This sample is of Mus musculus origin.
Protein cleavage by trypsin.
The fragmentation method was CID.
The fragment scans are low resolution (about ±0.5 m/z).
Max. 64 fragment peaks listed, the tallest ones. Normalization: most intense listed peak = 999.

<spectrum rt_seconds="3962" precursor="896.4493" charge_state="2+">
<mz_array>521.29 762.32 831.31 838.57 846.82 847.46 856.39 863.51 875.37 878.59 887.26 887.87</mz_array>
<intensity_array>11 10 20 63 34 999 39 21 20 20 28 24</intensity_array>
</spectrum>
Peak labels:
- 863.51: y5
- 521.29: b2 +(tmt)-YQ
- 831.31: b5-H3PO4
- 847.46: precursor-H3PO4(2+)
Best hit: (tmt)-YQLQS(ph)QEETK(tmt)
Probability correct: 0.85
Also possible: n/a
Elemental formula: C69[13C]8H125N16[15N]2O28P; Monoisotopic mass: 1790.8857 Da; Intensity explained: 81%; Cleavages seen: 2 of 9; Protein's organism: Mus musculus; Neutral mass: 1790.884 Da; Order not fixed by the main ion series: Y1-Q2, L3-S5, Q6-K10